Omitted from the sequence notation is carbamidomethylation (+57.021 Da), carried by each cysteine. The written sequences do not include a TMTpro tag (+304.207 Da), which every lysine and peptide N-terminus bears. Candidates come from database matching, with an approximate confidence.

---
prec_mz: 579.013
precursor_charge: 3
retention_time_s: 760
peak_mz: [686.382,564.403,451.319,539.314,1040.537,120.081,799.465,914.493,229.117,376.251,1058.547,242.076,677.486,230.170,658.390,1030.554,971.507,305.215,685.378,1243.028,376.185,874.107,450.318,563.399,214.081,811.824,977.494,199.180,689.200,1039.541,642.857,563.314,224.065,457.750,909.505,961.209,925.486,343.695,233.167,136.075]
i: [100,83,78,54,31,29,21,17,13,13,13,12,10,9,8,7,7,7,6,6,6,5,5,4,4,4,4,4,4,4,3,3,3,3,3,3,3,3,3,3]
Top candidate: AYFLDGSLLK (near certain, 99%)
Elemental formula: C70[13C]14H133N13[15N]4O21 | Theoretical neutral mass: 1734.0213 Da | Explained intensity: 84% | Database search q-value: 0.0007 | Observed mass: 1734.017 Da | Order not shown by the fragments: none
Fragment ions: 686.382 -> b(3); 564.403 -> y(2); 451.319 -> y(1); 539.314 -> b(2); 1040.537 -> b(7)-H2O; 120.081 -> immonium F; 799.465 -> b(4); 914.493 -> b(5); 229.117 -> internal-LD; 376.251 -> b(1); 1058.547 -> b(7); 677.486 -> y(3); 658.390 -> a(3); 1030.554 -> a(7); 971.507 -> b(6); 305.215 -> tag ion; 376.185 -> internal-FLD; 136.075 -> immonium Y

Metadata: Sample source (organism): Homo sapiens. Protein digestion was performed with trypsin. The peptide ions were fragmented by HCD; the mass spectrometer was Orbitrap Astral.